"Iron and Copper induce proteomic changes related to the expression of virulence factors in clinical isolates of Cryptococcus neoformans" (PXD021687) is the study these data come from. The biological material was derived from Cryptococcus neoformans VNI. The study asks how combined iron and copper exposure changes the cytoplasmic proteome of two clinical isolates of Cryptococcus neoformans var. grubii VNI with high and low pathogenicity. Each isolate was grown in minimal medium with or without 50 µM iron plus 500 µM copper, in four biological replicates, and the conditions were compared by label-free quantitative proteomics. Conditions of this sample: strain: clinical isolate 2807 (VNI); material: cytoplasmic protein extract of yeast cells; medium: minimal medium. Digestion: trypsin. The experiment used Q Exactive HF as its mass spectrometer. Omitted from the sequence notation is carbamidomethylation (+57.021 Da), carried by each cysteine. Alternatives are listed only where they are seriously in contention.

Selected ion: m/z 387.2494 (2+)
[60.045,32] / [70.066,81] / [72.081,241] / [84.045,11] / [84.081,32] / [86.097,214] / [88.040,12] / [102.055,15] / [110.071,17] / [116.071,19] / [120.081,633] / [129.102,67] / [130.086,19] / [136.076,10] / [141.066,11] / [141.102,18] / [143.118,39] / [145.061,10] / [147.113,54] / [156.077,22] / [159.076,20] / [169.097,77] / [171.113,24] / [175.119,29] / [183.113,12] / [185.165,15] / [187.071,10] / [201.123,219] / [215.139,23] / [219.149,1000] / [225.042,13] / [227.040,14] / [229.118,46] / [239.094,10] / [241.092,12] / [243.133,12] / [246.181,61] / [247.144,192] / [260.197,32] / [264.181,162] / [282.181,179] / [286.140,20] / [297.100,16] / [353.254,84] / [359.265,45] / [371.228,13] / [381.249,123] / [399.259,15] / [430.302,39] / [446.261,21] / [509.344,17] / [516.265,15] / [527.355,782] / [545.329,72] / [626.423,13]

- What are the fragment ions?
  {"imm P": 70.066, "imm V": 72.081, "imm K-NH3": 84.081, "imm L/I": 86.097, "imm F": 120.081, "y1-H2O": 129.102, "y1-NH3": 130.086, "PA-CO internal": 141.102, "y1": 147.113, "PA internal": 169.097, "a2": 219.149, "y2": 246.181, "b2": 247.144, "y5(2+)": 264.181, "PAL internal": 282.181, "y3": 359.265, "VPAL internal": 381.249, "y4": 430.302, "y5": 527.355, "y6": 626.423}

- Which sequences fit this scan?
  - FVPALVK - near certain

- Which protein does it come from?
  Elongation factor 3 (TEF3, J9VQZ9), residues 219 to 225.

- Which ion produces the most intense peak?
  The peak at m/z 219.149 is a2: the first 2 residues (FV), charge 1+, minus CO.

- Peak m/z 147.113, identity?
  The peak at m/z 147.113 is the ion y1, which here means the last residue (K), charge 1+.